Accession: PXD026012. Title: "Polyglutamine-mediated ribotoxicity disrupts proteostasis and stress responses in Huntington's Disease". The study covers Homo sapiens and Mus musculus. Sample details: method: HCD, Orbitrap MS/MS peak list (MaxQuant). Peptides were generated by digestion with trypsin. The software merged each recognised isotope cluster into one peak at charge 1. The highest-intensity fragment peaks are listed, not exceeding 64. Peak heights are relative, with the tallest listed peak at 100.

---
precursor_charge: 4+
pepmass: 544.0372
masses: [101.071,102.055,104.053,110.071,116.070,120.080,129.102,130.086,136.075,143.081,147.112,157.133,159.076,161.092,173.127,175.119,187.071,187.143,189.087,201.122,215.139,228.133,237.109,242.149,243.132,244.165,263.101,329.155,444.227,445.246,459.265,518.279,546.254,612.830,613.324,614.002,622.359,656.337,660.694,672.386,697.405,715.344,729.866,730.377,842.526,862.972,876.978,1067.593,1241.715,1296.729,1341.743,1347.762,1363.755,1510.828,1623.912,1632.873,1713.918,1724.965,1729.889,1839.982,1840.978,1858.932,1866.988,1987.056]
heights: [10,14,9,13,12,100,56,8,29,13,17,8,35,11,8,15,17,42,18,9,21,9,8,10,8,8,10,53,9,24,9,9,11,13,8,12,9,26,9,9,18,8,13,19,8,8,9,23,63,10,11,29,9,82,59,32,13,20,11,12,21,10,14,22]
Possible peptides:
1. DAFDTLFDHAPDKLNVVKK (prob. 90%)
Modifications: none | Matched intensity: 40% | Neutral mass: 2172.120 Da | Order taken from the database: D1-A2, D8-K18
Labelled peaks: 110.071 -> imm(H), 120.080 -> imm(F), 129.102 -> y1-H2O, 130.086 -> y1-NH3, 147.112 -> y1, 159.076 -> a2, 187.071 -> b2, 614.002 -> y16^3, 862.972 -> y15^2, 1363.755 -> y12, 1510.828 -> y13, 1623.912 -> y14, 1724.965 -> y15, 1839.982 -> y16, 1840.978 -> y16+i, 1987.056 -> y17